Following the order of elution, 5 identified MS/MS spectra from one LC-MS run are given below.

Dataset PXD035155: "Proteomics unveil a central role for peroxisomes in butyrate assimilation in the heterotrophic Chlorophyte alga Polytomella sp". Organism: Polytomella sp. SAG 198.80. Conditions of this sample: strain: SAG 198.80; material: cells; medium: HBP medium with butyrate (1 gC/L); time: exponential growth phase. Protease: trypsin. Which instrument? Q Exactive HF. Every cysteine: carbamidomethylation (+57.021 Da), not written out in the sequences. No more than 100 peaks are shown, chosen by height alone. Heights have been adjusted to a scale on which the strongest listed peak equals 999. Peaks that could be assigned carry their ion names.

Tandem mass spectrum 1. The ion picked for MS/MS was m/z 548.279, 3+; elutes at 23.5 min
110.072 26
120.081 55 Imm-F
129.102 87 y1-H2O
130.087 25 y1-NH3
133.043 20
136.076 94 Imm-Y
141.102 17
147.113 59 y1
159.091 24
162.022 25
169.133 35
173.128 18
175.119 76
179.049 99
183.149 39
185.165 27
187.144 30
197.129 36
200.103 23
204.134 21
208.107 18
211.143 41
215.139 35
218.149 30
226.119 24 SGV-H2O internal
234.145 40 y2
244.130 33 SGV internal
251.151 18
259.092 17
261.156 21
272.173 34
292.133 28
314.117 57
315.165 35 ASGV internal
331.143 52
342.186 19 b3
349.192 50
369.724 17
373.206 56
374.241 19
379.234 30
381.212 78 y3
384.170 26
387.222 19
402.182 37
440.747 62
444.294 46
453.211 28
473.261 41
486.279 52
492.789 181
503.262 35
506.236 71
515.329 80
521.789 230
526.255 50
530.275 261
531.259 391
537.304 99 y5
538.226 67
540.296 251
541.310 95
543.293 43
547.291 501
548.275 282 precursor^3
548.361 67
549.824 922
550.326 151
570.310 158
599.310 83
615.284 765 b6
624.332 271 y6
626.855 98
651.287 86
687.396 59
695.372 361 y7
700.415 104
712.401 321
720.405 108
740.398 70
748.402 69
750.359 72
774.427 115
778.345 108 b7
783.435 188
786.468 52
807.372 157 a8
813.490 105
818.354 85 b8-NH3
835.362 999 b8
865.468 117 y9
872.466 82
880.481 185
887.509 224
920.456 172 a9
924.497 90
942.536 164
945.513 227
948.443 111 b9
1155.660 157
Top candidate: RANASDYGLASGVFSK
Reliability: 99%
Not ruled out: none

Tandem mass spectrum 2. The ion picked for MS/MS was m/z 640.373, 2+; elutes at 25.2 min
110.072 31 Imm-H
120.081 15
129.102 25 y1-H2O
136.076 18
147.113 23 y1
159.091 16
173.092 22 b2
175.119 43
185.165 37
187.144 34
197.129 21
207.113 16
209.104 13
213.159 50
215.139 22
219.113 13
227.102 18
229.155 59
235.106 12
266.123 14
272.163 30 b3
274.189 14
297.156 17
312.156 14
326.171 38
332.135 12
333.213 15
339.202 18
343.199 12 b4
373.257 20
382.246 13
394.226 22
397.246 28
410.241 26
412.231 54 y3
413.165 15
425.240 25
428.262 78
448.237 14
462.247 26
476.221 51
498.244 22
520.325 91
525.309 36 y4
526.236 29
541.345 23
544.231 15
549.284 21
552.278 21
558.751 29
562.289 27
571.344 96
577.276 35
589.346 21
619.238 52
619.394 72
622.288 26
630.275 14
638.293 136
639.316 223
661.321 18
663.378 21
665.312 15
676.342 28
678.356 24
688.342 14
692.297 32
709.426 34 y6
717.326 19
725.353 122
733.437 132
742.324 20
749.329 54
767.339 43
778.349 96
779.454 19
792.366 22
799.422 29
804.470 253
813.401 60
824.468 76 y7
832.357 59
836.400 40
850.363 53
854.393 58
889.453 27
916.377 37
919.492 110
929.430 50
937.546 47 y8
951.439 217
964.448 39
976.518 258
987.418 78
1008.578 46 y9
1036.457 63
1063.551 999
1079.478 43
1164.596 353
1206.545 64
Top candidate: TAVAIDAIIHQK
Reliability: 90%
Not ruled out: none

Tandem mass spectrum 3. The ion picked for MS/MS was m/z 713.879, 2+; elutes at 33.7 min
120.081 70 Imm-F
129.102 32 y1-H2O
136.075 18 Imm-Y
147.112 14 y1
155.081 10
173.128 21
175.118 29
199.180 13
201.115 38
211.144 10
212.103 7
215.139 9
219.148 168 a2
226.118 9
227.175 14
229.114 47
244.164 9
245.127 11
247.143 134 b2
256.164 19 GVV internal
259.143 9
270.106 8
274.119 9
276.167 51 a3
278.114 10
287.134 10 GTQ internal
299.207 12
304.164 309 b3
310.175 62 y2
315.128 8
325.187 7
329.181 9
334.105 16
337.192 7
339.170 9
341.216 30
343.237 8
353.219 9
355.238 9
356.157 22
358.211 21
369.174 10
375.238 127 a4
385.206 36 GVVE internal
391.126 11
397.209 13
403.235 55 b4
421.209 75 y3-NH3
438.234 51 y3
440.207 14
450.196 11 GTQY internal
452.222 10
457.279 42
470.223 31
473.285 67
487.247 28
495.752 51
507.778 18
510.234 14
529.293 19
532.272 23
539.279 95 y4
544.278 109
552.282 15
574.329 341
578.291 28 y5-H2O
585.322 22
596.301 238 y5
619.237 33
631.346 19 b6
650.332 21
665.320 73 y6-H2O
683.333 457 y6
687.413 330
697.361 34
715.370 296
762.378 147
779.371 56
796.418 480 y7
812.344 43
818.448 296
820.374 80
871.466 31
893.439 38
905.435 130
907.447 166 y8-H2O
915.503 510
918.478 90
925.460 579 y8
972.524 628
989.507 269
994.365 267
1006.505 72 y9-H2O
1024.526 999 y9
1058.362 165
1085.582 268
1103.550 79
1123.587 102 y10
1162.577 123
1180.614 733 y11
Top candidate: VFGVVELSGTQYK
Reliability: 99%
Not ruled out: none

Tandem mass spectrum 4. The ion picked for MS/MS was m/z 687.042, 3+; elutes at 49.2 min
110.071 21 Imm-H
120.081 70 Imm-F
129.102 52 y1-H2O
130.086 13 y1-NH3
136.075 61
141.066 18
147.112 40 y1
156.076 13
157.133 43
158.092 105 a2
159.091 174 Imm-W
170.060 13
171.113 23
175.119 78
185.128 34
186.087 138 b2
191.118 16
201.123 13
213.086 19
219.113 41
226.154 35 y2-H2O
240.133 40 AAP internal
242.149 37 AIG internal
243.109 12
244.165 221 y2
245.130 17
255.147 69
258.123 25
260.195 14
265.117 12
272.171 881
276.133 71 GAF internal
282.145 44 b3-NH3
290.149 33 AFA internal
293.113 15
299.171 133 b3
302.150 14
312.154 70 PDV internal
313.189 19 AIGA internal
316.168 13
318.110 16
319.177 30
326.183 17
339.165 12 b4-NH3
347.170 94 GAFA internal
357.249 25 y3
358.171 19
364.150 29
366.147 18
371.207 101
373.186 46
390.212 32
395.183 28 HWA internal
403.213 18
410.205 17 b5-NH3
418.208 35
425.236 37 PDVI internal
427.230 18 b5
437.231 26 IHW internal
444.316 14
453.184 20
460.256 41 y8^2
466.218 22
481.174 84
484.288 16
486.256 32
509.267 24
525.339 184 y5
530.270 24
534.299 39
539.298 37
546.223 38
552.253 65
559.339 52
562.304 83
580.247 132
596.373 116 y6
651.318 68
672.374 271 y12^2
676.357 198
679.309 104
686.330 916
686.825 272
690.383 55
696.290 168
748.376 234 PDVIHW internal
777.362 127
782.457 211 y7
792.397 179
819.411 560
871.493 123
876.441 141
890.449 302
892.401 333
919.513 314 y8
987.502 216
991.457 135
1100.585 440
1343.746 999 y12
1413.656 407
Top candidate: NAIGAFAAPDVIHWAPALPK
Reliability: 99%
Not ruled out: none

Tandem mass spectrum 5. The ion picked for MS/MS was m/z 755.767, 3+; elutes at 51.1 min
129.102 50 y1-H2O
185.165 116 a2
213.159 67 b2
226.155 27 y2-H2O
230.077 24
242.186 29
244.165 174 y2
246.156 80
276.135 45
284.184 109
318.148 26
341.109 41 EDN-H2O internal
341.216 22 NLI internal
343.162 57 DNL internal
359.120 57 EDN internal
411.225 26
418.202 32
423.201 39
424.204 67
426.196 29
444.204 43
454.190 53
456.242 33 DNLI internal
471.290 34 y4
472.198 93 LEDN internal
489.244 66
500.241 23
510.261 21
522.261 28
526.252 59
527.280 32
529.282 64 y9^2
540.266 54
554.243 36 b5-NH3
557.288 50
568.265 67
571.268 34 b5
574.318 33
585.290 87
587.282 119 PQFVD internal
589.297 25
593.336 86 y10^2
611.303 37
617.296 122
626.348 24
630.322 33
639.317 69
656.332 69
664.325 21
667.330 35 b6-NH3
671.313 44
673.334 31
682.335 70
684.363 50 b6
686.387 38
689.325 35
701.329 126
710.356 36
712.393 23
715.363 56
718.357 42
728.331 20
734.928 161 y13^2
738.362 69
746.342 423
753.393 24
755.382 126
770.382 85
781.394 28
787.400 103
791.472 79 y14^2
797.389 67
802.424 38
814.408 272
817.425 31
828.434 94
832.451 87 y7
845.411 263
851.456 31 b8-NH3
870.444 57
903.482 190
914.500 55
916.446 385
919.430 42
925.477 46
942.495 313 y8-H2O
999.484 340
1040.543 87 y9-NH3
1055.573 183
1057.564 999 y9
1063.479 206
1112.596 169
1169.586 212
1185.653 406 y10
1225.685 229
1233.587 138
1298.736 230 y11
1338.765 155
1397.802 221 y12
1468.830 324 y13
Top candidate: VLEDNLIAVIKPQFVDNIPK
Reliability: 99%
Not ruled out: none
Likely co-fragmented peptide: STLTDSLVAAAGIM[+15.9949]AVEQAGDAR (3+, m/z 755.05): 246.156 (y2) | 418.202 (y4) | 617.296 (y6) | 718.357 (b7) | 746.342 (y7) | 817.425 (b8) | 845.411 (y8) | 916.446 (y9) | 1063.479 (y10) | 1233.587 (y12)